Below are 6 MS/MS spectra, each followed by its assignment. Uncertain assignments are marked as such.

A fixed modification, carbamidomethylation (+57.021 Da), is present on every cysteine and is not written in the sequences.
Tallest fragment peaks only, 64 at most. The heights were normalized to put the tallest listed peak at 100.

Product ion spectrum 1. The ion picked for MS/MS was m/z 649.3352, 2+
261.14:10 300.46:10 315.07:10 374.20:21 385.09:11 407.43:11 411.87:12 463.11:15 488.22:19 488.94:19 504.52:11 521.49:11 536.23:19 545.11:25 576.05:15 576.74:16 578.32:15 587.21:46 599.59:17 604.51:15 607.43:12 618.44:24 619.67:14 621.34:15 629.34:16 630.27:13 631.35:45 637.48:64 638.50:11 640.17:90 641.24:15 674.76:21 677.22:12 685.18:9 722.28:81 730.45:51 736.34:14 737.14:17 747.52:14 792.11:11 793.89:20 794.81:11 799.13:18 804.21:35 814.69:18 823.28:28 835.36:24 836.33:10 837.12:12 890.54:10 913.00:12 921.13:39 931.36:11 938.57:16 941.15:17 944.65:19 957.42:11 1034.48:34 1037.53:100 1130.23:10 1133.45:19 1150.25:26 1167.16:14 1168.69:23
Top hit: none found
Measured neutral mass: 1296.656 Da

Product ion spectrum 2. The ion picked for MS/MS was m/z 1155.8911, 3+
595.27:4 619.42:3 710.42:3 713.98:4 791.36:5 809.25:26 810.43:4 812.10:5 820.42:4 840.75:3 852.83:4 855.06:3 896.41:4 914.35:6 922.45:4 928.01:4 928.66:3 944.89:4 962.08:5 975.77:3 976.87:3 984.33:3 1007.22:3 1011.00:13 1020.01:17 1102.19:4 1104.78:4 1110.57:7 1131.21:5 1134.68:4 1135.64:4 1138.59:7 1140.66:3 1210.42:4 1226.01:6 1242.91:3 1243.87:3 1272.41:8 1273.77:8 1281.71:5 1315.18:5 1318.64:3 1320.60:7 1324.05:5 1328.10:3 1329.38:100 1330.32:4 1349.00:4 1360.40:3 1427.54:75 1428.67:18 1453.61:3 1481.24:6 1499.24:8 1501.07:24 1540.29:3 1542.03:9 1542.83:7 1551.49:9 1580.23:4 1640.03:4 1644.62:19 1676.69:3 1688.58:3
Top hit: none found
Measured neutral mass: 3464.651 Da

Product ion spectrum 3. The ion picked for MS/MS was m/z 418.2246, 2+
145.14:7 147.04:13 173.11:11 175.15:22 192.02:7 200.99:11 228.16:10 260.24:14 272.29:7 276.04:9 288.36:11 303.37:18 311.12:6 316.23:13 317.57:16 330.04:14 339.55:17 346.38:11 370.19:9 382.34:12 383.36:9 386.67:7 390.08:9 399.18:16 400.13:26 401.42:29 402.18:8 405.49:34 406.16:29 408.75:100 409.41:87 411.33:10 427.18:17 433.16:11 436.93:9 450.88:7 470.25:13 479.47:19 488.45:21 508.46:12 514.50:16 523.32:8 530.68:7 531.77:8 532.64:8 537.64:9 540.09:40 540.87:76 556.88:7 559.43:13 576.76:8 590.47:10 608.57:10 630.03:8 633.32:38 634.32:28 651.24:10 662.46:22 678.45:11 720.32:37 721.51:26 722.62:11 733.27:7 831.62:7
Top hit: INAQFSR [low] / NLAFNTR [very low]
The evidence is split between these peptides.
Measured neutral mass: 834.435 Da
Ions assigned for the first candidate:
145.14 7 none
147.04 13 none
173.11 11 none
175.15 22 y1
192.02 7 none
200.99 11 none
228.16 10 b2
260.24 14 none
272.29 7 none
276.04 9 none
288.36 11 none
303.37 18 none
311.12 6 none
316.23 13 none
317.57 16 none
330.04 14 none
339.55 17 none
346.38 11 none
370.19 9 none
382.34 12 none
383.36 9 none
386.67 7 none
390.08 9 none
399.18 16 none
400.13 26 none
401.42 29 none
402.18 8 none
405.49 34 none
406.16 29 none
408.75 100 precursor-18^2
409.41 87 none
411.33 10 none
427.18 17 b4
433.16 11 none
436.93 9 none
450.88 7 none
470.25 13 none
479.47 19 none
488.45 21 none
508.46 12 none
514.50 16 none
523.32 8 none
530.68 7 none
531.77 8 none
532.64 8 none
537.64 9 none
540.09 40 none
540.87 76 none
556.88 7 none
559.43 13 none
576.76 8 none
590.47 10 none
608.57 10 none
630.03 8 none
633.32 38 none
634.32 28 none
651.24 10 none
662.46 22 none
678.45 11 none
720.32 37 none
721.51 26 none
722.62 11 none
733.27 7 none
831.62 7 none

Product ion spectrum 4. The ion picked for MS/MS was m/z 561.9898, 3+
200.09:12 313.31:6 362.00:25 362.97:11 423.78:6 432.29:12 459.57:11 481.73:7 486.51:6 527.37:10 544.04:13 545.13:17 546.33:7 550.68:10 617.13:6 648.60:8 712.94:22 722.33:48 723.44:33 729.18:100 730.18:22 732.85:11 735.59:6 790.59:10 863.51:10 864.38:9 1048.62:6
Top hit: NISAHLGVAVPHVELK [high]
Theoretical neutral mass: 1682.9468 Da
Share of listed intensity explained: 59%
Measured neutral mass: 1682.948 Da
Order not fixed by the main ion series: N1-I2, S3-L6, G7-A9, H12-V13, L15-K16
Ions assigned:
200.09 12 a2
313.31 6 y5^2
362.00 25 y6^2
362.97 11 none
423.78 6 none
432.29 12 b9^2
459.57 11 none
481.73 7 b10^2
486.51 6 y14^3
527.37 10 none
544.04 13 none
545.13 17 none
546.33 7 none
550.68 10 none
617.13 6 none
648.60 8 b13^2
712.94 22 b14^2
722.33 48 y6
723.44 33 none
729.18 100 y14^2
730.18 22 none
732.85 11 none
735.59 6 none
790.59 10 none
863.51 10 b9
864.38 9 none
1048.62 6 y10

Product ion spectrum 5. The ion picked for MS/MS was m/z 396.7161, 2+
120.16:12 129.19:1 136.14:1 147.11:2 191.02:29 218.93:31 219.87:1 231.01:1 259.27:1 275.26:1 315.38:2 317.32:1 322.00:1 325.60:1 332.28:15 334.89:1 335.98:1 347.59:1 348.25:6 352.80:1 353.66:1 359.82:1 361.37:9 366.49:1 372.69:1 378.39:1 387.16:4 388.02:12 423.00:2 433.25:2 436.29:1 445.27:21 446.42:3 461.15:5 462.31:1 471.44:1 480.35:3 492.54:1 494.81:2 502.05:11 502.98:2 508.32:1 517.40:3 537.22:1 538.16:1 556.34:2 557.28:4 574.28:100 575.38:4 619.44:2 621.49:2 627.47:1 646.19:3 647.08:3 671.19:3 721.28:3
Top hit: AFEIGQK [high]
Theoretical neutral mass: 791.4178 Da
Share of listed intensity explained: 79%
Measured neutral mass: 791.418 Da
Order not fixed by the main ion series: G5-Q6
Ions assigned:
120.16 12 immonium F
129.19 1 none
136.14 1 none
147.11 2 y1
191.02 29 a2
218.93 31 b2
219.87 1 none
231.01 1 none
259.27 1 none
275.26 1 none
315.38 2 none
317.32 1 none
322.00 1 none
325.60 1 none
332.28 15 y3
334.89 1 none
335.98 1 none
347.59 1 none
348.25 6 b3
352.80 1 none
353.66 1 none
359.82 1 none
361.37 9 y6^2
366.49 1 none
372.69 1 none
378.39 1 none
387.16 4 none
388.02 12 precursor-18^2
423.00 2 none
433.25 2 a4
436.29 1 none
445.27 21 y4
446.42 3 y4+i
461.15 5 b4
462.31 1 b4+i
471.44 1 none
480.35 3 none
492.54 1 none
494.81 2 none
502.05 11 none
502.98 2 none
508.32 1 none
517.40 3 none
537.22 1 none
538.16 1 none
556.34 2 y5-18
557.28 4 y5-17
574.28 100 y5
575.38 4 y5+i
619.44 2 none
621.49 2 none
627.47 1 none
646.19 3 b6
647.08 3 none
671.19 3 none
721.28 3 y6

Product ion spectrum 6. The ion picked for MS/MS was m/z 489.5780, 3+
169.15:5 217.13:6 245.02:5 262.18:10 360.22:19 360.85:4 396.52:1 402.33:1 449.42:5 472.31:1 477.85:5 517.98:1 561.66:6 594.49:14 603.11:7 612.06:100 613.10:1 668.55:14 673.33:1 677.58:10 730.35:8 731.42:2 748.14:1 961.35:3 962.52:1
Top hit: IMTSTVDVKDDSR [high]
Theoretical neutral mass: 1465.7083 Da
Share of listed intensity explained: 79%
Measured neutral mass: 1465.712 Da
Order not fixed by the main ion series: S4-D7, V8-D11, S12-R13
Ions assigned:
169.15 5 none
217.13 6 none
245.02 5 none
262.18 10 y2
360.22 19 y6^2
360.85 4 none
396.52 1 none
402.33 1 none
449.42 5 none
472.31 1 none
477.85 5 none
517.98 1 none
561.66 6 y10^2
594.49 14 b11-18^2
603.11 7 none
612.06 100 y11^2
613.10 1 none
668.55 14 y12-18^2 or y12-17^2
673.33 1 none
677.58 10 y12^2
730.35 8 b7-18
731.42 2 b7-18+i
748.14 1 none
961.35 3 none
962.52 1 none

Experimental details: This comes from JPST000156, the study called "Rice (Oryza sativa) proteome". Sample origin: Oryza sativa. Shotgun proteogenomics of undifferentiated cultured rice cells to build a proteome database that maps peptides to the rice genome and finds novel gene features. Tryptic digests were analysed unfractionated or after strong cation exchange or isoelectric focusing fractionation. Protease: trypsin. Instrument | LTQ Orbitrap. Fragment masses are of low resolution, good to about 0.5 m/z.